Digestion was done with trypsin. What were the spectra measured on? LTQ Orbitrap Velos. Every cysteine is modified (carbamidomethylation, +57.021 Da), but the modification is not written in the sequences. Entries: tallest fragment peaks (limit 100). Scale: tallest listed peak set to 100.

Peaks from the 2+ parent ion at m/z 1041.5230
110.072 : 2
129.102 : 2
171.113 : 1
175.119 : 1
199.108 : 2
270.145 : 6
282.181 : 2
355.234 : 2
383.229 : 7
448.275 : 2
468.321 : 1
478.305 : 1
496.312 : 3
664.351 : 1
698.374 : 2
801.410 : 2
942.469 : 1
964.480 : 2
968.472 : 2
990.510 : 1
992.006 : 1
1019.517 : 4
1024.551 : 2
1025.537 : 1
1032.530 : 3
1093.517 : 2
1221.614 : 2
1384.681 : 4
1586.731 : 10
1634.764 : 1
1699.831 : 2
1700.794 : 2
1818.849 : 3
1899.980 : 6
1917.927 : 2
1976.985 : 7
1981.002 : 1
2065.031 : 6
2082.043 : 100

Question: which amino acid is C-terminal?
Lysine (K).

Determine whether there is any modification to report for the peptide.
No, there is none to report.

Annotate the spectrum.
y_4 448.275, y_6 664.351, y_7 801.410, y_8 964.480, y_9 1093.517, y_10 1221.614, y_11 1384.681, y_13 1586.731, y_14 1699.831, y_16 2+ 942.469, y_17 1981.002, b_2 199.108, b_3 270.145, b_4 383.229, b_5 496.312, b_7 698.374, b_14 1634.764, b_17 2+ 968.472, y_1-H2O 129.102, b_5-H2O 478.305, b_16-H2O 1818.849, b_17-H2O 1917.927, a_2 171.113, a_4 355.234, a_5 468.321, p-H2O 2+ 1032.530, p 2082.043, int PAL 282.181, immonium H 110.072

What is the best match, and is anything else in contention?
1. TPALISDYKEYHTDTTVK, 99%

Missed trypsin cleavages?
Cleavage was missed after K9, for a total of 1.

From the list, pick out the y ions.
y4, y6, y7, y8, y9, y10, y11, y13, y14, y16 and y17.